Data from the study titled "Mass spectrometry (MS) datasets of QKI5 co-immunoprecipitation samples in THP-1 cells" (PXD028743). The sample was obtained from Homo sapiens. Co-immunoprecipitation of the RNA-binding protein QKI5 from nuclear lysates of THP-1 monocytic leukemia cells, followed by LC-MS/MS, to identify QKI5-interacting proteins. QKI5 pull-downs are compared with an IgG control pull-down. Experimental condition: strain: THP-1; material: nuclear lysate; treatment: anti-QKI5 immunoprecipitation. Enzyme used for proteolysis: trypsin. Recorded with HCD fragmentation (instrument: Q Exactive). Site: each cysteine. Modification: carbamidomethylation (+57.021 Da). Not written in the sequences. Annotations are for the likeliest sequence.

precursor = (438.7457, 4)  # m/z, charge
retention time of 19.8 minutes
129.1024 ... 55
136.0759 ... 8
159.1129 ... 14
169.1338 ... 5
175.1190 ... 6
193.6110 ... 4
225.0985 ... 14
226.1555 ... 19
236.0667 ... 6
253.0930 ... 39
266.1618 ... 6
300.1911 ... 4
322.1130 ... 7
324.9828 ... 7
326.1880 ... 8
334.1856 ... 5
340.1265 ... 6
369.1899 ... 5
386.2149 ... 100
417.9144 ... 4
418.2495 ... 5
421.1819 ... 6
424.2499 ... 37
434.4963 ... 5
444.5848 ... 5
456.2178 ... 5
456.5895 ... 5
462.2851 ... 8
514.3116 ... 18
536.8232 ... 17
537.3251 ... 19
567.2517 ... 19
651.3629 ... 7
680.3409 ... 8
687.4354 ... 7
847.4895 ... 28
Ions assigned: y(1) +R (175.1190); y(3) +PN (386.2149); y(3) 2+ (193.6110); y(4) +K (514.3116); y(5) +H (651.3629); y(5) 2+ (326.1880); y(7) +PV (847.4895); y(7) 2+ (424.2499); y(9) 2+ +PK (536.8232); b(2) +DH (253.0930); b(3) +S (340.1265); b(5) +VQ (567.2517); b(6) +L (680.3409); y(3)-NH3 (369.1899); b(3)-H2O (322.1130); b(4)-H2O (421.1819); a(2) (225.0985); int PK (226.1555); int HK (266.1618); int PVH (334.1856); int KPVH (462.2851); int PKPVHK (687.4354); y(9) 2+ isotope (537.3251)
Candidate sequences:
1) DHSVQLPKPVHKPNR (prob. 99%)
Elemental formula: C77H126N26O21
Precursor mass error: -3.1 ppm
Intensity explained: 75%
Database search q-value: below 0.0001
Protein: Bromodomain adjacent to zinc finger domain protein 1A (BAZ1A, Q9NRL2)
Location: 877-891
Protein's organism: Homo sapiens
Observed mass: 1750.954 Da
Order not shown by the fragments: D1-H2, V4-Q5, P7-K8, P9-V10, P13-N14